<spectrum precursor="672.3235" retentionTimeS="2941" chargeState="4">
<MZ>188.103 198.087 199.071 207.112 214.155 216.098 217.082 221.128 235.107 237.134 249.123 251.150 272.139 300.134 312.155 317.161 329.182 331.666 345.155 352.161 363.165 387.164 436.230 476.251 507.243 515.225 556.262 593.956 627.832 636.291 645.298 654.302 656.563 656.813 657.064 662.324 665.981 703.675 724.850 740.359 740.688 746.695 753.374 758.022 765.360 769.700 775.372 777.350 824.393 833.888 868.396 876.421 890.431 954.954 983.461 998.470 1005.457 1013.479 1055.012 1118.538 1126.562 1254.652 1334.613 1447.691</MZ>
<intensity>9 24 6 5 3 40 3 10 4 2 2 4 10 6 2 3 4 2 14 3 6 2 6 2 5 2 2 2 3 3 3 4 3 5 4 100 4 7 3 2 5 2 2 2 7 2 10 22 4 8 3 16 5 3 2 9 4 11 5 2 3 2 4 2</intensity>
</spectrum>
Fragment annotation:
y3 +NFR 436.230
y5 +PE 662.324
y5++ 331.666
y6 +D 777.350
y7 +V 876.421
y8 +H 1013.479
y8++ 507.243
y9 +L 1126.562
y10 +K 1254.652
y10++ 627.832
y12++ +C[Carbamidomethyl]D 765.360
y13++ +H 833.888
y13+++ 556.262
y14++ +L 890.431
y14+++ 593.956
y15++ +E 954.954
y16++ +S 998.470
y16+++ 665.981
y17++ +L 1055.012
y17+++ 703.675
y19+++ +SQ 775.372
y20+++ +F 824.393
b2 +[Carbamidomethyl]-GT 216.098
b3 +F 363.165
y5-NH3 645.298
b2-H2O 198.087
b3-H2O 345.155
a2 188.103
SE-H2O internal 199.071
FS-CO internal 207.112
SE internal 217.082
TF-CO internal 221.128
FS internal 235.107
HV internal 237.134
TF internal 249.123
LH internal 251.150
VDP internal 312.155
SQL internal 329.182
HVD internal 352.161
FSQL internal 476.251
Assignment: [Carbamidomethyl]-GTFSQLSELHC[Carbamidomethyl]DKLHVDPENFR (favoured, 70%)

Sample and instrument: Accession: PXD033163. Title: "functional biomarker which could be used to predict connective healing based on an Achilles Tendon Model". The sample analysed here came from Homo sapiens. Conditions of this sample: material: Achilles tendon biopsy; clinical group: acute Achilles tendon rupture; method: C18 nanoLC, Q Exactive HF, data-dependent HCD. Protein digestion was performed with trypsin. Fragmentation was done with HCD.